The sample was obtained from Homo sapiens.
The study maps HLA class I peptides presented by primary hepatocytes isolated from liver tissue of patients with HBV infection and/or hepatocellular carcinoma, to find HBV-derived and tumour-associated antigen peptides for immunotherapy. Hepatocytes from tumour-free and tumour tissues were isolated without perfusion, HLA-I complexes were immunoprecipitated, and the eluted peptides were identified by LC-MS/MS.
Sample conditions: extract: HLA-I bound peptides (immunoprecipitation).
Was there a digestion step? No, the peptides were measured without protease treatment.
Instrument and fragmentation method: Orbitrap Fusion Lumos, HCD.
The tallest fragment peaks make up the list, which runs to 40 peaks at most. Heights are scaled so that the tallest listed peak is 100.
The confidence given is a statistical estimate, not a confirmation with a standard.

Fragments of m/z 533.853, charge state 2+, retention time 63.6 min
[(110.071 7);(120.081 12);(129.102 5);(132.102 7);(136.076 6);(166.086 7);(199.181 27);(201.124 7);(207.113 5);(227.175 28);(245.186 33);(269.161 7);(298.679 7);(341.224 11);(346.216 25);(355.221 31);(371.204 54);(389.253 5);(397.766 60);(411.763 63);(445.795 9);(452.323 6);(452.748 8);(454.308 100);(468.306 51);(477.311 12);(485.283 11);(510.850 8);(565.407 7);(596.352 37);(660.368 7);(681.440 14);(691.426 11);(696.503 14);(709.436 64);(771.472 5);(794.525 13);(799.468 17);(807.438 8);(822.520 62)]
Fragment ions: y1 +L at 132.102 | y2 +L at 245.186 | y6 at 696.503 | b3 +VRD at 371.204 | b5 +PK at 596.352 | b5++ at 298.679 | b6 +I at 709.436 | b6++ at 355.221 | b7 +L at 822.520 | b7++ at 411.763 | b8++ +L at 468.306 | y2-H2O at 227.175 | b6-H2O at 691.426 | b6-H2O++ at 346.216 | a6 at 681.440 | a7 at 794.525 | internal PKIL at 452.323 | internal PKILL at 565.407
Match: VRDPKILLL [99%]
Mods: none; Elemental formula: C50H91N13O12; Intensity explained: 61%; Backbone bonds with an ion: 5 of 8; Protein: Bile salt export pump (ABCB11, O95342); Protein positions: 1234-1242; Species: Homo sapiens; Order taken from the database: V1-D3, P4-K5